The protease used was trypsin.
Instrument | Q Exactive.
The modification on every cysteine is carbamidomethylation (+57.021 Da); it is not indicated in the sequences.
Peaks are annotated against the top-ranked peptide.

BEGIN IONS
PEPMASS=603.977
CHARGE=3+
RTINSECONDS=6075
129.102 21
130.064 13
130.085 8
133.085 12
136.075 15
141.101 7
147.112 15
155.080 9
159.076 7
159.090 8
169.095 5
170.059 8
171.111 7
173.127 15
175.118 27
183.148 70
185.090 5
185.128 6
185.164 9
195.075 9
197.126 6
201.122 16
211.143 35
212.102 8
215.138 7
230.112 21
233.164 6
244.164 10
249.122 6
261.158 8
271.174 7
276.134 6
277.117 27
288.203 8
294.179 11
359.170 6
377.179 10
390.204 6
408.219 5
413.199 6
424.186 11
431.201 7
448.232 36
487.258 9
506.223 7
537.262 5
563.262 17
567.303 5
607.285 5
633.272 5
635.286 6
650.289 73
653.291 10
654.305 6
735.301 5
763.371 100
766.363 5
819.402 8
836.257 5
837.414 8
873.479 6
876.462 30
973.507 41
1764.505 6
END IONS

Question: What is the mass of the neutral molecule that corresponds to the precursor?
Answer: The value is 1808.909 Da, the product of (m/z − 1.00728) and 3.

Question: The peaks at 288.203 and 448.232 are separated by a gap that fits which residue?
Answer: The spacing of 160.029 matches cysteine (C) with carbamidomethylation, whose residue mass is 160.031.

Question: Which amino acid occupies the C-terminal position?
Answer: The residue is arginine (R).

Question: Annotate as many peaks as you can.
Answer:
763.37	y6
650.29	y5
183.15	PI-CO internal
973.51	y8
448.23	y3
211.14	PI internal
876.46	y7
175.12	y1
277.12	FE internal
230.11	b2
563.26	y4
201.12	LS internal
173.13	LS-CO internal
424.19	FEF internal
653.29	b5
377.18	b3
487.26	y8²⁺
261.16	FL internal
819.40	b7-H2O
212.10	b2-H2O
837.41	b7
288.20	y2
271.17	y2-NH3
141.10	AP-CO internal
506.22	b4
431.20	y3-NH3
249.12	FE-CO internal
635.29	b5-H2O
185.13	LA internal
390.20	EFL internal
276.13	QF internal
359.17	b3-H2O
233.16	FL-CO internal
633.27	y5-NH3
766.36	b6
169.10	AP internal

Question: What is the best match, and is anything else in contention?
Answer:
  TQFEFLAPILSDCLR (very high, 99%)

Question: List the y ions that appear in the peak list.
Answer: y1, y2, y3, y4, y5, y6, y7 and y8.

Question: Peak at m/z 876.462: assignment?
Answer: The ion y7 gives the peak at m/z 876.462; it corresponds to the last 7 residues (ILSDCLR), charge 1+.

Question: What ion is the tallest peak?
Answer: m/z 763.371 is assigned as y6, that is, the last 6 residues (LSDCLR), charge 1+.

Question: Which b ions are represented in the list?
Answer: b2, b3, b4, b5, b6 and b7.